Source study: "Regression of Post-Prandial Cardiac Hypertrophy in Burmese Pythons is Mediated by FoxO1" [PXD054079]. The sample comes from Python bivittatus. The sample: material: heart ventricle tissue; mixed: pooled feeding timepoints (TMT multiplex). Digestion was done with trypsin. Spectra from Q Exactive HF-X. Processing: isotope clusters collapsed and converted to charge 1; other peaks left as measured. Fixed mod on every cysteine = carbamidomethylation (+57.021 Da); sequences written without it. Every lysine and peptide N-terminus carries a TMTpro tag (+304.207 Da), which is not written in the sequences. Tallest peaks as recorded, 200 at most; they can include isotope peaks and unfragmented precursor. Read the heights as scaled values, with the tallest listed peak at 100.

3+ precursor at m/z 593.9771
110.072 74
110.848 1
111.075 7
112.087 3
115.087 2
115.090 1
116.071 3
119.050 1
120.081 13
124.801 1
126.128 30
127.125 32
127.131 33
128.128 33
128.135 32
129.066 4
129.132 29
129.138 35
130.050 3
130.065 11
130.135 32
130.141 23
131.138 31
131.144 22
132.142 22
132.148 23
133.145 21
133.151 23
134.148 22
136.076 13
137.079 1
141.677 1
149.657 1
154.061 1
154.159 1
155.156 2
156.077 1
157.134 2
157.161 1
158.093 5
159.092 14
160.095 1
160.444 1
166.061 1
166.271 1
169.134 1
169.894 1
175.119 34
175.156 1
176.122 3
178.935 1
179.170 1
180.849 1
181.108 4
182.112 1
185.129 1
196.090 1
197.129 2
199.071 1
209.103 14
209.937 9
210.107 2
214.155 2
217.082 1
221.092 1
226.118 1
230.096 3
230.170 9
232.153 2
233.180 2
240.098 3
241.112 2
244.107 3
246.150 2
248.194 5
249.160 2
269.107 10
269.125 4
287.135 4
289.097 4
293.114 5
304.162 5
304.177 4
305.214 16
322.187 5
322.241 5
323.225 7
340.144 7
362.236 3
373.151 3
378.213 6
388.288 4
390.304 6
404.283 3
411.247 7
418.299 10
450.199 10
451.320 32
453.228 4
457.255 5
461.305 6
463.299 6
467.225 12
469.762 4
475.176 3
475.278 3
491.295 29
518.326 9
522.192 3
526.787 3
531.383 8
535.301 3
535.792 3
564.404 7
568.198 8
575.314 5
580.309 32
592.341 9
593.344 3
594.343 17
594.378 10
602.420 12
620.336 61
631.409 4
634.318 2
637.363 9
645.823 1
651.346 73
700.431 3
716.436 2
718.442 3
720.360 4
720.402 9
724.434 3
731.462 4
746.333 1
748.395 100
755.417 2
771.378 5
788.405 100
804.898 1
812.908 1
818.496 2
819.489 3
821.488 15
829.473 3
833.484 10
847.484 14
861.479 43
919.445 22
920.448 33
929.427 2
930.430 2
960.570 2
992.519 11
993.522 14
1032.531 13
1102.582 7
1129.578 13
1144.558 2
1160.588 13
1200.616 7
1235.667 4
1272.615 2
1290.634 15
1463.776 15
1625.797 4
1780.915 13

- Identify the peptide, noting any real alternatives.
    WEQIMHAIYER (0.99)

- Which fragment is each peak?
  Imm-H 110.072; Imm-H isotope 111.075; Imm-R-NH3 112.087; reporter ion 126.128; reporter ion 127.125; reporter ion 127.131; reporter ion 128.128; reporter ion 128.135; reporter ion 129.132; reporter ion 129.138; reporter ion 130.135; reporter ion 130.141; reporter ion 131.138; reporter ion 131.144; reporter ion 132.142; reporter ion 132.148; reporter ion 133.145; reporter ion 133.151; reporter ion 134.148; Imm-Y 136.076; Imm-Y isotope 137.079; int(AI-CO) 157.134; y1-NH3 158.093; Imm-W 159.092; Imm-W isotope 160.095; y1 175.119; y1 isotope 176.122; int(HA-CO) 181.108; int(HA-CO) isotope 182.112; int(AI) 185.129; int(HA) 209.103; int(HA) isotope 210.107; int(MH-CO) 241.112; int(MH) 269.107; y2-NH3 287.135; int(YE) 293.114; y2 304.162; tag ion 305.214; int(HAI) 322.187; int(MHA) 340.144; y3-NH3 450.199; int(IMHA) 453.228; a1 463.299; y3 467.225; b1 491.295; y4 580.309; a2 592.341; a2 isotope 593.344; b2 620.336; y5-NH3 634.318; y5 651.346; a3 720.402; b3 748.395; y6-NH3 771.378; y6 788.405; a4 833.484; b4 861.479; y7 919.445; b5 992.519; y8 1032.531; b6 1129.578; y9 1160.588; b7 1200.616; y10-NH3 1272.615

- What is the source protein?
  Malonyl-CoA-acyl carrier protein transacylase, mitochondrial (MCAT, A0A9F2RAU5), residues 317 to 327.

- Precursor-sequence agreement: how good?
  The calculated value is m/z 593.9772, and the resulting error is -0.2 ppm.